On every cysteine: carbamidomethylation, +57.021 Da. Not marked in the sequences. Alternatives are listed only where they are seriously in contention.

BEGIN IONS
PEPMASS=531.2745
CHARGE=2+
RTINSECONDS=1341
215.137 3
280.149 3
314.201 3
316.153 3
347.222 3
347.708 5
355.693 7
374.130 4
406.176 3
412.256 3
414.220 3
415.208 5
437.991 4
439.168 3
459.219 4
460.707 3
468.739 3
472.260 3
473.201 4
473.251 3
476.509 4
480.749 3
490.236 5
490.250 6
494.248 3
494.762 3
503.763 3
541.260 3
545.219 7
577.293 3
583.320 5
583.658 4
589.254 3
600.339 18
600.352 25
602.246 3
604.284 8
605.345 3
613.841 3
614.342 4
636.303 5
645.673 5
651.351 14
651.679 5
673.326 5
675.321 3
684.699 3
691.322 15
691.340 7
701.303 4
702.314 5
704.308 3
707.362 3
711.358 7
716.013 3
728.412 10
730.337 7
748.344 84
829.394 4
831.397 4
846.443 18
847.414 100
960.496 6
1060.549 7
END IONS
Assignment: TLVGSNDLDK - 99%
Modifications: none; Protein's organism: Caulobacter vibrioides; Peptide ends: one end was not made by the enzyme; Stretches of unproven order: D7-K10
Annotated peaks:
* 215.137 = b2
* 314.201 = b3
* 374.130 = GSND internal
* 415.208 = y8-H2O^2+
* 480.749 = y9^2+
* 490.250 = y4
* 604.284 = y5
* 691.322 = y6
* 730.337 = y7-H2O
* 748.344 = y7
* 829.394 = y8-H2O
* 847.414 = y8
* 960.496 = y9

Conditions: The sample under study is from Caulobacter vibrioides NA1000. Conditions of this sample: strain: NA1000; medium: PYE. The peptides come from proteins digested with trypsin. Measured on timsTOF Pro.